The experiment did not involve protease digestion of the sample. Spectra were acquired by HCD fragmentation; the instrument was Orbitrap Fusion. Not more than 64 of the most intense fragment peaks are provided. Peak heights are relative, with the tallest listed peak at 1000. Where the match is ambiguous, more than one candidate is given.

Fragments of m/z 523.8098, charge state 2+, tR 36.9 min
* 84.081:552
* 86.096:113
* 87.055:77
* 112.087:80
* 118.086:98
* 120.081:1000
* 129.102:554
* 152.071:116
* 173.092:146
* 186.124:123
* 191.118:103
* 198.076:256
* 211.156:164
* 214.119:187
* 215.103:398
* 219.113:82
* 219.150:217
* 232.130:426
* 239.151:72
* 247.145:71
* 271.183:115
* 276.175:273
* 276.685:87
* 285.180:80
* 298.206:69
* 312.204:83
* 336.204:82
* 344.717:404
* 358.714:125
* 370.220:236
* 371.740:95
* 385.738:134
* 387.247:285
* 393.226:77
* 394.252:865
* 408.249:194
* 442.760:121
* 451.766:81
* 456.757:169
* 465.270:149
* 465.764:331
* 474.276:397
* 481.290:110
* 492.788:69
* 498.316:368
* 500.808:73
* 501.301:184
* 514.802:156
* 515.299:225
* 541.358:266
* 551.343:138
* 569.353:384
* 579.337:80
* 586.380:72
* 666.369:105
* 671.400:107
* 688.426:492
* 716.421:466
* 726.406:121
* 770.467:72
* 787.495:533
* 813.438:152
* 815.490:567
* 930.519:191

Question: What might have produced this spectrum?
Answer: RVNKAFVNV - 0.99

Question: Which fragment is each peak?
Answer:
84.081 imm(K-NH3)
87.055 imm(N)
112.087 imm(R-NH3)
118.086 y1
120.081 imm(F)
214.119 y2-H2O
215.103 y2-NH3
232.130 y2
239.151 b2-NH3
276.175 b5-H2O^2
285.180 b5^2
358.714 b6^2
370.220 b3
408.249 b7^2
456.757 b8-NH3^2
465.270 b8^2
481.290 b4-NH3
498.316 b4
514.802 prec-H2O^2
515.299 prec-NH3^2
541.358 a5
551.343 b5-H2O
569.353 b5
688.426 a6
716.421 b6
787.495 a7
815.490 b7